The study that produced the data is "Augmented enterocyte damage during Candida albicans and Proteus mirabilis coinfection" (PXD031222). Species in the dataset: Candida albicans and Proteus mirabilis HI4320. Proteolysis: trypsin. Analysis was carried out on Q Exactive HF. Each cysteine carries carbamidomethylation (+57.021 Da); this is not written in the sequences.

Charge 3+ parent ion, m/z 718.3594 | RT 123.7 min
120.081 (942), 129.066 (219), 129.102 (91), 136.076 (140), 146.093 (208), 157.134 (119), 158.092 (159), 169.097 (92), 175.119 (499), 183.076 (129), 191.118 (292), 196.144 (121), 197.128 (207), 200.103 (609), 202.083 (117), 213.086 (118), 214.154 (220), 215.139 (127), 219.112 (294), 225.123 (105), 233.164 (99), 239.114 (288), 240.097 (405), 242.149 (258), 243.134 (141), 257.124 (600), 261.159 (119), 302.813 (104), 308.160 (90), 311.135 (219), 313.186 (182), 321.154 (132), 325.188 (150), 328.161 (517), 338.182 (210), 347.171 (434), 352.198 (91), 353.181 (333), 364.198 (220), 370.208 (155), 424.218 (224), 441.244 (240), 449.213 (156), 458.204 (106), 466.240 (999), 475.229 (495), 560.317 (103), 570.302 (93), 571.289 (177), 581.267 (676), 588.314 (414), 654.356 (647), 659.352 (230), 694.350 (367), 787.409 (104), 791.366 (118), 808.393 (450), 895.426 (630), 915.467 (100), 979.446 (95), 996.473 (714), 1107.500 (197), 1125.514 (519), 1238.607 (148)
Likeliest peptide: FAQQIAQQLETSNLDQYR
Conf.: 0.99
Not ruled out: none found
Molecular formula: C93H145N27O32
Share of listed intensity explained: 76%
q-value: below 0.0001
From protein: ATP-dependent RNA helicase DeaD (deaD, B4F2C5)
Protein's organism: Proteus mirabilis
Observed mass: 2152.056 Da
Order not shown by the fragments: F1-A2
Annotation:
immonium F: 120.081
immonium Y: 136.076
y1-NH3: 158.092
y1: 175.119
a2: 191.118
internal-AQ: 200.103
internal-SN: 202.083
internal-QI-CO: 214.154
internal-LE-CO: 215.139
b2: 219.112
internal-LE-H2O: 225.123
internal-QI: 242.149
internal-LE: 243.134
internal-QQ: 257.124
internal-QIA: 313.186
y2-NH3: 321.154
internal-AQQ: 328.161
y2: 338.182
b3: 347.171
internal-QQI: 370.208
internal-AQQI: 441.244
y3-NH3: 449.213
b4-NH3: 458.204
y3: 466.240
b4: 475.229
a5: 560.317
b5-H2O: 570.302
b5-NH3: 571.289
y4: 581.267
b5: 588.314
b6: 659.352
y5: 694.350
b7: 787.409
y6-NH3: 791.366
y6: 808.393
y7: 895.426
b8: 915.467
y8-NH3: 979.446
y8: 996.473
y9-H2O: 1107.500
y9: 1125.514
y10: 1238.607